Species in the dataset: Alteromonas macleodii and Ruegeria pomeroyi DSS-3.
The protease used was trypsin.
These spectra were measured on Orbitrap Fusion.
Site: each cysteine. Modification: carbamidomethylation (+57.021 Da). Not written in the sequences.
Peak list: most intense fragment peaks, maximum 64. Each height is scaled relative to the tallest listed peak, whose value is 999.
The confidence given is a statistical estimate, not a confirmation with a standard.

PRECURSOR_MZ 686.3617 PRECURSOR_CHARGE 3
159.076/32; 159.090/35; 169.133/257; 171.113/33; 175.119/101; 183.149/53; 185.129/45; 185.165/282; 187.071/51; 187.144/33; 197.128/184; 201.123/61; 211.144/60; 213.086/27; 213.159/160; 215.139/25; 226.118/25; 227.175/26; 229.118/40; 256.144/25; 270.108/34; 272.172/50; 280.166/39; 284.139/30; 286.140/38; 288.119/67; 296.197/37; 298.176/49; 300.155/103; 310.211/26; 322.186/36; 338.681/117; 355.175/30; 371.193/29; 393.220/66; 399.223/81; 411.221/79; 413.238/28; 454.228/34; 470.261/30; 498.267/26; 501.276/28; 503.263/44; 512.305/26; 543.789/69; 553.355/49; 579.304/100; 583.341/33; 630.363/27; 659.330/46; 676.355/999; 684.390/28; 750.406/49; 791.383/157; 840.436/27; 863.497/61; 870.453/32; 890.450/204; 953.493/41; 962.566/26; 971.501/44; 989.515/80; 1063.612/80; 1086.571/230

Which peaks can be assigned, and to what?
| m/z | ion |
|---|---|
| 175.12 | y1 |
| 322.19 | y2 |
| 393.22 | y3 |
| 579.30 | y4 |
| 676.36 | y5 |
| 338.68 | y5^2+ |
| 791.38 | y6 |
| 890.45 | y7 |
| 989.52 | y8 |
| 1086.57 | y9 |
| 543.79 | y9^2+ |
| 213.16 | b2 |
| 399.22 | b4 |
| 512.31 | b5 |
| 583.34 | b6 |
| 684.39 | b7 |
| 870.45 | b9 |
| 971.50 | b10 |
| 659.33 | y5-17 |
| 953.49 | b10-18 |
| 185.17 | a2 |
| 159.08 | internal-TG |
| 169.13 | internal-PV-28 |
| 171.11 | internal-VA |
| 185.13 | internal-LA |
| 187.07 | internal-AD |
| 197.13 | internal-PV |
| 201.12 | internal-DL-28 |
| 213.09 | internal-DP |
| 229.12 | internal-DL |
| 256.14 | internal-PW-28 |
| 270.11 | internal-TGE-18 |
| 280.17 | internal-TPV-18 |
| 284.14 | internal-PW |
| 286.14 | internal-VAD |
| 288.12 | internal-TGE |
| 296.20 | internal-PVV |
| 298.18 | internal-TPV |
| 300.16 | internal-ADL |
| 355.18 | internal-PWA |
| 371.19 | internal-ADLA |
| 411.22 | internal-PVVD |
| 159.09 | imm. W |

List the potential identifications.
LVADLATGETPVVDPWAFR (99%)